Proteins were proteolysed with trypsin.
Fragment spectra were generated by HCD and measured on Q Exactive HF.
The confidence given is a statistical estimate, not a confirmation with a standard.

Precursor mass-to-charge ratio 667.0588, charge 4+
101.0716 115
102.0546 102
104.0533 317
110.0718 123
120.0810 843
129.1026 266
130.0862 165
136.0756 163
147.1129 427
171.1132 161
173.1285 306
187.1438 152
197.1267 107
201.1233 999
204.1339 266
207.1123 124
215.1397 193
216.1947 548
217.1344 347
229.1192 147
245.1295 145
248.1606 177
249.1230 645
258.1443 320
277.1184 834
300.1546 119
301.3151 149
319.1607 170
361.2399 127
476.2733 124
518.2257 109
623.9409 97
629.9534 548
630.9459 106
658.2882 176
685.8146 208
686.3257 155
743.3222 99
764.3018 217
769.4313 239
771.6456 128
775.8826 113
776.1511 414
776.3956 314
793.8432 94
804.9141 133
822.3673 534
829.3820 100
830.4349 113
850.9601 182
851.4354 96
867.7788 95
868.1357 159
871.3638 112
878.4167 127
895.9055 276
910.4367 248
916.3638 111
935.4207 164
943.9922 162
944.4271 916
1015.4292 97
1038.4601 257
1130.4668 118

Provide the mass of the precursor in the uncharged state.
2664.206 Da, calculated as (m/z − 1.00728) × 4.

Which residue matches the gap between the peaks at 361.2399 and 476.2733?
Delta = 115.0334; match: aspartate (D) (residue mass 115.0269).

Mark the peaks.
y1 +K 147.11
y2 +T 248.16
y3 +I 361.24
y4 +D 476.27
y12 2+ 685.81
y15 2+ +GTN[Deamidated] 822.37
y16 2+ +F 895.91
y17 2+ +P 944.43
y17 3+ 629.95
y19 2+ +GM 1038.46
b2 +FE 277.12
y1-H2O 129.10
y1-NH3 130.09
y17-H2O 2+ 935.42
a2 249.12
internal TV-CO 173.13
internal IT-CO 187.14
internal IT-H2O 197.13
internal TV 201.12
internal IT 215.14
internal PF-CO 217.13
internal DI 229.12
internal PF 245.13
internal TVG 258.14
internal PFGTN[Deamidated] 518.23
imm E 102.05
imm M 104.05
imm H 110.07
imm F 120.08

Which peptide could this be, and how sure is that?
FEITVGMPFGTN[Deamidated]GNRGHEEDDITK
Confidence: 95%